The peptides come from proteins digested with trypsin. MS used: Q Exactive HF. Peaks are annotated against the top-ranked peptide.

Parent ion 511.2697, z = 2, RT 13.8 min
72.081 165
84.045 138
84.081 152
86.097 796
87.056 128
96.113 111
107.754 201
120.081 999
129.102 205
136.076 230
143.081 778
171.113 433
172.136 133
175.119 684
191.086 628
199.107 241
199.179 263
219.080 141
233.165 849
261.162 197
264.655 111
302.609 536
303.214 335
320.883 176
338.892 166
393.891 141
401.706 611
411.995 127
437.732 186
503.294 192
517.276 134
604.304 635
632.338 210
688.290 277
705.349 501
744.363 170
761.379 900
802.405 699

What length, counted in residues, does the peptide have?
The peptide is 8 residues long.

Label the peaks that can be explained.
84.045 Imm-E-H2O
84.081 Imm-K-NH3
86.097 Imm-L/I
120.081 Imm-F
175.119 y1
233.165 a2
261.162 b2
303.214 y2
437.732 y7²⁺
503.294 y4
632.338 y5
761.379 y6

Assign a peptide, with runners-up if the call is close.
FLEEAEKR (99%)
Looks chimeric with: SMPTSGAVDR (2+, m/z 510.74): b2 219.080, y5 517.276, y6 604.304, y7 705.349, y8 802.405